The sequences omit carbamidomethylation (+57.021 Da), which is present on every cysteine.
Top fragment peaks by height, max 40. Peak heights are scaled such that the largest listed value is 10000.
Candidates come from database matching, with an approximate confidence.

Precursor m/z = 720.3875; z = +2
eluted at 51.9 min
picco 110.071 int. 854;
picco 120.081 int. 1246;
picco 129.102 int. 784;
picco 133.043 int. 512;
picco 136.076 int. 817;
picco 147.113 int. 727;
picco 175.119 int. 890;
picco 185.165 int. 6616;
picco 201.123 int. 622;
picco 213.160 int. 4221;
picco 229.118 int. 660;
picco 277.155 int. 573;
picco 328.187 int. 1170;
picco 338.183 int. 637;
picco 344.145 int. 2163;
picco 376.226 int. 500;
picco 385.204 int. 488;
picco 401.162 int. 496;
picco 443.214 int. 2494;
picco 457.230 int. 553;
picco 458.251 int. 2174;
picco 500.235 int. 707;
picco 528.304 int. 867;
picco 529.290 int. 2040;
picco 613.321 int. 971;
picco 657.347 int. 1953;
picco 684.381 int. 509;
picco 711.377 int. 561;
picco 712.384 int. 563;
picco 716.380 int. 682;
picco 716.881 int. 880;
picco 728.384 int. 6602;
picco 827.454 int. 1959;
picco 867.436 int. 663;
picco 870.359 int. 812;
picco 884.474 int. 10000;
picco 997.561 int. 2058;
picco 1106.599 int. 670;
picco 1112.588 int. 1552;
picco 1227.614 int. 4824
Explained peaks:
  175.119 y1+
  458.251 y3+
  529.290 y4+
  657.347 y5+
  728.384 y6+
  827.454 y7+
  884.474 y8+
  997.561 y9+
  1112.588 y10+
  1227.614 y11+
  213.160 b2+
  328.187 b3+
  443.214 b4+
  613.321 b6+
  712.384 b7+
  185.165 a2+
  711.377 prec-H2O++
  201.123 LD-CO internal
  229.118 LD internal
  344.145 LDD internal
  457.230 LDDL internal
Candidate sequences:
- VLDDLGVAQAPWR	0.99
Calculated mass: 1438.7569 Da | Precursor error: +2.5 ppm | Cleavages seen: 10 of 12 | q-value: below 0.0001

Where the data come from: The sample was taken from Scophthalmus maximus. Sample conditions: material: liver lipid droplets; time: 48 hours post-injection; treatment: PBS injection (control). The sample was digested using trypsin. Instrument: Q Exactive HF, HCD.